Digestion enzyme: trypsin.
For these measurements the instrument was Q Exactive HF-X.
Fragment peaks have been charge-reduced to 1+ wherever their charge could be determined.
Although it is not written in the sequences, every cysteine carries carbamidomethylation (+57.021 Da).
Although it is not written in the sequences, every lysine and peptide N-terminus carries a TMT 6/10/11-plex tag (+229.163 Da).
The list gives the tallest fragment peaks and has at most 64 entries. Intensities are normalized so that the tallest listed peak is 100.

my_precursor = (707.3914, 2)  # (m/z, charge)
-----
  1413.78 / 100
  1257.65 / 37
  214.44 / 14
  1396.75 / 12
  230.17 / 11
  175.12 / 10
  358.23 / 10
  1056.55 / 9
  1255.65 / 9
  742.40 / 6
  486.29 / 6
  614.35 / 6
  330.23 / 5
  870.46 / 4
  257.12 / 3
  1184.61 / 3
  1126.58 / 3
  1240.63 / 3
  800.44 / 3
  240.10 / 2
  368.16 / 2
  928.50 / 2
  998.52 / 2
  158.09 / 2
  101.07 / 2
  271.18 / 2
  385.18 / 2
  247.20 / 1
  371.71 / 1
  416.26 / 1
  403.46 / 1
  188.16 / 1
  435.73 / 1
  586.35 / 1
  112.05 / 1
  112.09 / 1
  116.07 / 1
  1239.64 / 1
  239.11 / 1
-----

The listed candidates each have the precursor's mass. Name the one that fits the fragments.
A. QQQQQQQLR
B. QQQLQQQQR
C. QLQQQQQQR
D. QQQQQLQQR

A, that is, QQQQQQQLR.

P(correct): 0.99
Labelled peaks:
ion	m/z
immonium Q	101.07
immonium R-NH3	112.09
y1-NH3	158.09
y1	175.12
whole tag	230.17
y2-NH3	271.18
a1	330.23
b1	358.23
int QQQ	385.18
y3	416.26
b2	486.29
a3	586.35
b3	614.35
b4	742.40
y6	800.44
b5	870.46
y7	928.50
b6	998.52
y8	1056.55
b7	1126.58
parent	1413.78